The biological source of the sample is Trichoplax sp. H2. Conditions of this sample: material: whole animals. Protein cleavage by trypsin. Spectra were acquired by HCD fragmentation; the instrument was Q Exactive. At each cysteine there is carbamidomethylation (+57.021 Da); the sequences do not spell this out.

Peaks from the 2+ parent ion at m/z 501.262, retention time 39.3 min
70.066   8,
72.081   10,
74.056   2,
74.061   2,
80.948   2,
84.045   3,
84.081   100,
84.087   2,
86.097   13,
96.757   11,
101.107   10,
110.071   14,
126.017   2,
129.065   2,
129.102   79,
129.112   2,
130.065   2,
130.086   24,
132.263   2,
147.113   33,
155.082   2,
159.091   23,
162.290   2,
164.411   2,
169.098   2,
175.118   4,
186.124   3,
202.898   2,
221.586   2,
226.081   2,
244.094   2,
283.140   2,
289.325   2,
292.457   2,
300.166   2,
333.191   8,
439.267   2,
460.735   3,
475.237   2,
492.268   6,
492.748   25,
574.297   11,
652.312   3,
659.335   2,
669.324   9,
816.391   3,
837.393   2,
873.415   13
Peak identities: 147.113 [y1 +K]; 333.191 [y2 +W]; 574.297 [y5 +GPS]; 816.391 [y7 +NQ]; 873.415 [y8 +G]; 186.124 [b2 +KG]; 300.166 [b3 +N]; 669.324 [b7]; 129.102 [y1-H2O]; 130.086 [y1-NH3]; 169.098 [b2-NH3]; 283.140 [b3-NH3]; 652.312 [b7-NH3]; 837.393 [b8-H2O]; 101.107 [a1]; 492.748 [parent-NH3²⁺]; 70.066 [immonium P]; 84.045 [immonium Q-NH3]; 84.081 [immonium K-NH3]; 159.091 [immonium W]
Hits: {"KGNQGPSWK": "near certain"}
Modified residues: none; Chemical formula: C44H68N14O13; Intensity explained: 79%; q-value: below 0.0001; Protein match: MAM domain-containing protein (TRIADDRAFT_64188, B3S5U0); Protein positions: 638-646; Precursor neutral mass: 1000.509 Da